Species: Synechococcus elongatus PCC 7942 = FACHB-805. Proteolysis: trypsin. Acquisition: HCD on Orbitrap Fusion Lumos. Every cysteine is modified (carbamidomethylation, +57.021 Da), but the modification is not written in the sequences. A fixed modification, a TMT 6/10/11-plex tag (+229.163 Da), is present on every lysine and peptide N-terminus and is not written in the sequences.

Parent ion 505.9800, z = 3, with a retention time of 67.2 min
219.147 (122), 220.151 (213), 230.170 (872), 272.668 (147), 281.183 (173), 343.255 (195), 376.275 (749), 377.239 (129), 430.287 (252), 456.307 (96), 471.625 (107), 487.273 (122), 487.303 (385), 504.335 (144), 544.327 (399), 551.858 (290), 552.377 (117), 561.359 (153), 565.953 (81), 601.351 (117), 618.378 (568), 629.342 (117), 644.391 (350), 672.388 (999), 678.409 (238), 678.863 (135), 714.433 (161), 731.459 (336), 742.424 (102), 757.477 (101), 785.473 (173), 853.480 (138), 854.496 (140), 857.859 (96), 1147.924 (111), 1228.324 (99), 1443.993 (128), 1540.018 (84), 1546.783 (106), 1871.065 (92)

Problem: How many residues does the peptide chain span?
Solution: The peptide has 9 residues.

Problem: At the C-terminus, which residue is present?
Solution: K, lysine.

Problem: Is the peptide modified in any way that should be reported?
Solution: The answer is no.

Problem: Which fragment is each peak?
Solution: b(4) at 672.39 | intact tag at 230.17 | y(1) at 376.28 | y(3) at 618.38 | b(3) at 544.33 | y(2)-NH3 at 487.30 | a(4) at 644.39 | y(4) at 731.46 | b(2) at 430.29 | b(1) at 343.26 | b(5) at 785.47 | y(4)-NH3 at 714.43 | y(2) at 504.34 | y(3)-NH3 at 601.35 | a(5) at 757.48

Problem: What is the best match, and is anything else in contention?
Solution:
1. LSNQILNQK (prob. 99%)

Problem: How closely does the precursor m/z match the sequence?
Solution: The computed m/z is 505.9802; the error is therefore -0.3 ppm.

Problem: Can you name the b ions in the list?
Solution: b1, b2, b3, b4 and b5.

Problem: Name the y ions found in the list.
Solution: y1, y2, y3 and y4.